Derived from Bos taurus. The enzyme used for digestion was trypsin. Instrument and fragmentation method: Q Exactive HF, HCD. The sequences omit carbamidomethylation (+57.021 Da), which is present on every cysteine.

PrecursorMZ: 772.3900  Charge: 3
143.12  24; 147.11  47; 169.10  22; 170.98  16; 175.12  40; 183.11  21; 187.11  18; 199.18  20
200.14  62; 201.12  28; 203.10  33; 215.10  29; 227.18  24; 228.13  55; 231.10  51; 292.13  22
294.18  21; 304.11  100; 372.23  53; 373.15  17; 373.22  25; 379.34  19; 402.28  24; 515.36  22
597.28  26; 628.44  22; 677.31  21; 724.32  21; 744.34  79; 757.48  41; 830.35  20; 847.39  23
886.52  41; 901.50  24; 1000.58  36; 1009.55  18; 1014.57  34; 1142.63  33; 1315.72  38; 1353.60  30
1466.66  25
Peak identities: 147.11 [y1] | 402.28 [y4] | 515.36 [y5] | 628.44 [y6] | 757.48 [y7] | 886.52 [y8] | 1014.57 [y9] | 1142.63 [y10] | 231.10 [b2] | 847.39 [b7] | 203.10 [a2]
Proposed peptide: TEFNLNQYYQQEELLAAIK [0.99]
Molecular formula: C105H159N25O34; Monoisotopic mass: 2314.1481 Da; Intensity explained: 28%; Backbone bonds with an ion: 10 of 18; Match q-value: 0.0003; Taxon: Bos taurus; Measured neutral mass: 2314.148 Da; Residues the ladder does not order: T1-E2, F3-Q7, A16-I18